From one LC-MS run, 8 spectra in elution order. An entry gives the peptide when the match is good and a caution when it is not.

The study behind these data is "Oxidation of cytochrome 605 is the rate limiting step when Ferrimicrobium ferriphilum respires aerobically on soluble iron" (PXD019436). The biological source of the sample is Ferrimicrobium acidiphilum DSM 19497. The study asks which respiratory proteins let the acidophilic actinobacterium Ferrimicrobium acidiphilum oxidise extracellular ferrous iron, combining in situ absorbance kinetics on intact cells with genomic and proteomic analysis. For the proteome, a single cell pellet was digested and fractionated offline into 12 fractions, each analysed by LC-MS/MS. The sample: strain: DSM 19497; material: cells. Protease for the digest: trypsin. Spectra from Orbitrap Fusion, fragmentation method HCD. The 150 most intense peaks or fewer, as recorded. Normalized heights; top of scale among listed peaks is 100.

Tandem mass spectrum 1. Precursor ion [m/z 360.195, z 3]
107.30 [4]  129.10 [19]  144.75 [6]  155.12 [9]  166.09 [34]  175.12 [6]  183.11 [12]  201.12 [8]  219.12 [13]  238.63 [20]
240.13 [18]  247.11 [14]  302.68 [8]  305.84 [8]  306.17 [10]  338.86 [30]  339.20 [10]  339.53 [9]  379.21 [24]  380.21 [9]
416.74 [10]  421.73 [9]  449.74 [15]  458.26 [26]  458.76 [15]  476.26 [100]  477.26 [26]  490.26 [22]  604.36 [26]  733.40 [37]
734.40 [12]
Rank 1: VM(+15.99)VEKPFGR (very high)
Calculated monoisotopic mass: 1077.5641 Da; Intensity explained: 74%; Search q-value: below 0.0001; Protein's organism: Ferrimicrobium acidiphilum; Observed mass: 1077.563 Da
Peak identities:
476.26,y4
733.40,y6
338.86,p-64^3
604.36,y5
477.26,y4 isotope
458.26,y8-64^2
379.21,y3
490.26,y8^2
238.63,y4^2
458.76,y8-64^2 isotope
247.11,b2
219.12,a2
183.11,b2-64
734.40,y6 isotope
339.20,p-64^3 isotope
416.74,y7^2
339.53,p-64^3 2nd isotope
302.68,y5^2
175.12,y1

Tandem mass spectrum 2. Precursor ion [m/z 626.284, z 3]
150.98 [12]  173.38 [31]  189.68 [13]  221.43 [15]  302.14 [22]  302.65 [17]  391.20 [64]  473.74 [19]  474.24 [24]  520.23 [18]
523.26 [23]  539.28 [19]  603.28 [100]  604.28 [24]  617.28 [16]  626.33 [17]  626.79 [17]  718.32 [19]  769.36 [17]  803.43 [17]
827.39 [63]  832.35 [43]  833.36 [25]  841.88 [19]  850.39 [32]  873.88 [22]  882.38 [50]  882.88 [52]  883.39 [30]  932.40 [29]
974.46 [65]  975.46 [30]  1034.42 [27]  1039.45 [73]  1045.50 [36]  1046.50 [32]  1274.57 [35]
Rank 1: ISDRPEEFANDPDPM(+15.99)K (high)
Calculated monoisotopic mass: 1875.8309 Da; Intensity explained: 62%; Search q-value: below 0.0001; Protein's organism: Ferrimicrobium acidiphilum; Observed mass: 1875.830 Da
Peak identities:
603.28,y5
974.46,b8
391.20,y3
827.39,b7
882.88,y15^2 isotope
882.38,y15^2
832.35,y7
1045.50,b9
1274.57,b11
850.39,y15-64^2
1046.50,b9 isotope
975.46,b8 isotope
833.36,y7 isotope
604.28,y5 isotope
523.26,b9^2
302.14,y5^2
718.32,y6
302.65,y5^2 isotope

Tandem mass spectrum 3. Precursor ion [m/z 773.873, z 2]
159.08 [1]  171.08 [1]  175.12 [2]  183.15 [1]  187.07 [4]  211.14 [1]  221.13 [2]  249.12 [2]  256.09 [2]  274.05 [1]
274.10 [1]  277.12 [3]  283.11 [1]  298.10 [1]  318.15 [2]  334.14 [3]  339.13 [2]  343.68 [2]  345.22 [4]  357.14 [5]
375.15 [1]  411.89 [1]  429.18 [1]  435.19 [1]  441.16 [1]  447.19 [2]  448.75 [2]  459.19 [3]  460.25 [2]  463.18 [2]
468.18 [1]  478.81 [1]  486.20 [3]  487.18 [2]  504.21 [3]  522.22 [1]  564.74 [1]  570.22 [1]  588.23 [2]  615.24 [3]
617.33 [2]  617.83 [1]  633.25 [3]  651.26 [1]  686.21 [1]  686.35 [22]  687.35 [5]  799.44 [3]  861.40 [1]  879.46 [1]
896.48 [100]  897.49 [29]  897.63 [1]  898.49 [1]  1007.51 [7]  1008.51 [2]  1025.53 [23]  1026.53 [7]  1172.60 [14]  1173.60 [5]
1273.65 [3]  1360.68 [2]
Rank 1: GESTFEPLPEDAVR (very high)
Calculated monoisotopic mass: 1545.7311 Da; Intensity explained: 86%; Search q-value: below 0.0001; Protein's organism: Ferrimicrobium acidiphilum; Observed mass: 1545.731 Da
Peak identities:
896.48,y8
897.49,y8 isotope
1025.53,y9
686.35,y6
1172.60,y10
1007.51,y9-18
1026.53,y9 isotope
1173.60,y10 isotope
687.35,y6 isotope
357.14,b4-18
187.07,b2
345.22,y3
799.44,y7
277.12,int(FE)
504.21,b5-18
1273.65,y11
633.25,b6-18
1008.51,y9-17
249.12,int(TF)
175.12,y1
256.09,b3-18
221.13,int(TF-28)
460.25,y4
448.75,y8^2
1360.68,y12
522.22,b5
898.49,y8 2nd isotope
159.08,a2
211.14,int(PL)
274.10,b3
651.26,b6
375.15,b4
861.40,b8
879.46,y8-17
183.15,int(PL-28)

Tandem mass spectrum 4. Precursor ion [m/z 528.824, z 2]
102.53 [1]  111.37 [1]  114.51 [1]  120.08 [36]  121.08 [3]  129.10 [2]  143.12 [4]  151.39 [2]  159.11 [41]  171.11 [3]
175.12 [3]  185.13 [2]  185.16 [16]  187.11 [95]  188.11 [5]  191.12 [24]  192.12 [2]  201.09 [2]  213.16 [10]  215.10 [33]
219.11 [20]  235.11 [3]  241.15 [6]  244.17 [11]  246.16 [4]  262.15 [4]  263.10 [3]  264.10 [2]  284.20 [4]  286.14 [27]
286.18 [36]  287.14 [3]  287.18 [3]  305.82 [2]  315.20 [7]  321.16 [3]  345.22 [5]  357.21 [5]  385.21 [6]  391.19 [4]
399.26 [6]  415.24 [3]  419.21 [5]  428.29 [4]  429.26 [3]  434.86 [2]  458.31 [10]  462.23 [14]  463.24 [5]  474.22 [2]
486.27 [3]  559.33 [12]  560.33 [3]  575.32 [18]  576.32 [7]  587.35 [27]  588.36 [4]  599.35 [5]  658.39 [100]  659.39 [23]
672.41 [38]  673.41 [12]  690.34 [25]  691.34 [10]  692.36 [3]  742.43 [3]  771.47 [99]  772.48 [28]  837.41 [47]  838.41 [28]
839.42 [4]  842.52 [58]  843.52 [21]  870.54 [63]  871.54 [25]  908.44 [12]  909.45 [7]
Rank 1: SVVIAELVAR (very high)
Calculated monoisotopic mass: 1055.6339 Da; Intensity explained: 52%; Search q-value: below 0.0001; Protein's organism: Ferrimicrobium acidiphilum; Observed mass: 1055.633 Da
Peak identities:
658.39,y6
771.47,y7
187.11,b2
870.54,y8
159.11,a2
286.18,b3
772.48,y7 isotope
587.35,y5
871.54,y8 isotope
659.39,y6 isotope
185.16,int(VI-28)
458.31,y4
213.16,int(VI)
399.26,b4
188.11,b2 isotope
345.22,y3
588.36,y5 isotope
246.16,y2
143.12,int(VA-28)
284.20,int(VIA)
171.11,int(VA)
175.12,y1
287.18,b3 isotope
201.09,int(AE)
185.13,int(IA)

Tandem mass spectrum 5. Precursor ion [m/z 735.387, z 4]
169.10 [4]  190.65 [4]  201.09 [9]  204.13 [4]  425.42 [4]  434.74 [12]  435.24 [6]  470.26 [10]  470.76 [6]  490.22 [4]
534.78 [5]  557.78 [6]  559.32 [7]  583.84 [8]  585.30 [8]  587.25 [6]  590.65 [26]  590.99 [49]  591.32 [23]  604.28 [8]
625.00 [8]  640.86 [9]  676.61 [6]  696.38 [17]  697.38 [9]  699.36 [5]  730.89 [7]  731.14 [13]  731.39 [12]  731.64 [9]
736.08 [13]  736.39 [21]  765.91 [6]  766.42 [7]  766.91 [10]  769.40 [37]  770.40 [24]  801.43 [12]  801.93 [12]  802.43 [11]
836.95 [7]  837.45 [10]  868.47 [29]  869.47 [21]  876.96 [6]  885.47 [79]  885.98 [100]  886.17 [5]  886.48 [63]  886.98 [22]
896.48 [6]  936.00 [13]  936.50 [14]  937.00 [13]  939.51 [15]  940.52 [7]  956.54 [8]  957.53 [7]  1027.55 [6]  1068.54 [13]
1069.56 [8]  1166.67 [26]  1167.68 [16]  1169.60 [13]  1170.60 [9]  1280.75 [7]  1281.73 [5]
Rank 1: FAHAASLAVAETPAASYNPLFIHGGAGLGK (high)
Calculated monoisotopic mass: 2937.5137 Da; Intensity explained: 85%; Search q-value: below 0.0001; Protein's organism: Ferrimicrobium acidiphilum; Observed mass: 2937.519 Da
Peak identities:
885.98,y18^2 isotope
885.47,y18^2
886.48,y18^2 2nd isotope
590.99,y18^3 isotope
769.40,b8
868.47,b9
1166.67,y12
590.65,y18^3
770.40,b8 isotope
591.32,y18^3 2nd isotope
886.98,y18^2 3rd isotope
869.47,b9 isotope
696.38,y8
1167.68,y12 isotope
939.51,b10
936.50,y19^2 isotope
1169.60,b12
937.00,y19^2 2nd isotope
936.00,y19^2
731.14,p-17^4
1068.54,b11
434.74,b9^2
731.39,p-17^4 isotope
801.93,y16^2 isotope
801.43,y16^2
802.43,y16^2 2nd isotope
837.45,y17^2 isotope
470.26,b10^2
697.38,y8 isotope
640.86,y13^2
201.09,int(AE)
1170.60,b12 isotope
731.64,p-17^4 2nd isotope
585.30,b12^2
956.54,y10
583.84,y12^2
604.28,int(PAASYN)
730.89,p-18^4
836.95,y17^2
559.32,y7
940.52,b10 isotope
435.24,b9^2 isotope
876.96,y18-17^2
765.91,y15^2
534.78,b11^2
204.13,y2
169.10,int(PA)

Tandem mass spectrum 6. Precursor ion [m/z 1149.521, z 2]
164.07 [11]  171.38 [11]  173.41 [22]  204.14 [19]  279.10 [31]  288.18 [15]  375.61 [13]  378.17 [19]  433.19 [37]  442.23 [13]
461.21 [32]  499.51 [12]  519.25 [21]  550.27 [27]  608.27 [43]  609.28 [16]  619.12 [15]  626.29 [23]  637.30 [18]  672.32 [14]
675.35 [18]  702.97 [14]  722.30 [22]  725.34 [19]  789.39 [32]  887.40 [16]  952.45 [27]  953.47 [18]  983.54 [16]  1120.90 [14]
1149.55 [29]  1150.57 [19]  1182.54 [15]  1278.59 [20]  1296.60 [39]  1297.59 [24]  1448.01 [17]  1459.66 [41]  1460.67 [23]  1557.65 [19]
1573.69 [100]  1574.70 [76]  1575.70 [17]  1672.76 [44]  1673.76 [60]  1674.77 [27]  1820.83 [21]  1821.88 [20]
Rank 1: DYVTFVNYNTEYNGVEWGK (very high)
Calculated monoisotopic mass: 2297.0277 Da; Intensity explained: 65%; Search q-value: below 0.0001; Protein's organism: Ferrimicrobium acidiphilum; Observed mass: 2297.027 Da
Peak identities:
1573.69,y13
1574.70,y13 isotope
1673.76,y14 isotope
1672.76,y14
608.27,b5-18
1459.66,y12
1296.60,y11
461.21,b4-18
789.39,y7
279.10,b2
952.45,y8
1674.77,y14 2nd isotope
1297.59,y11 isotope
1460.67,y12 isotope
626.29,b5
519.25,y4
1278.59,y11-18
378.17,b3
204.14,y2
725.34,b6
675.35,y6
1575.70,y13 2nd isotope
609.28,b5-18 isotope
1182.54,y10

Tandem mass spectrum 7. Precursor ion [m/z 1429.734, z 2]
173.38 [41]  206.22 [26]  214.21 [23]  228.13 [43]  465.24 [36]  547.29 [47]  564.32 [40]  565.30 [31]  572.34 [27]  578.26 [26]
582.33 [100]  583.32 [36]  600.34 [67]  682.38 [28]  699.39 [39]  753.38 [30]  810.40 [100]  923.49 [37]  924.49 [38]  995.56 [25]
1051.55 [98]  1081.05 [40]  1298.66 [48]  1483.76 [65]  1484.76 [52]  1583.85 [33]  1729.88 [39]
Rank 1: NIATTVVPDAFFVGEFVGAIGSGYIADK (high)
Calculated monoisotopic mass: 2857.4538 Da; Intensity explained: 65%; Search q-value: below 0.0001; Protein's organism: Ferrimicrobium acidiphilum; Observed mass: 2857.453 Da
Peak identities:
582.33,b6-18
810.40,y8
1051.55,y11
600.34,b6
1483.76,y15
1484.76,y15 isotope
228.13,b2
699.39,b7
1729.88,y17
924.49,y9 isotope
923.49,y9
753.38,y7
682.38,b7-17
572.34,a6
578.26,int(PDAFF)

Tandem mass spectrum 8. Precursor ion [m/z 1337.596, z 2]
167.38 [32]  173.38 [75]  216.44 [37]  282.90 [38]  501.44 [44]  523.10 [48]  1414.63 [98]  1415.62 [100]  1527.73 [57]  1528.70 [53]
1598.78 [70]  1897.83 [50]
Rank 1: DSETNTEVEAALGDSMEQLASAFMK (low)
Observed mass: 2673.177 Da
Peak identities:
1414.63,y13
1598.78,y15
1527.73,y14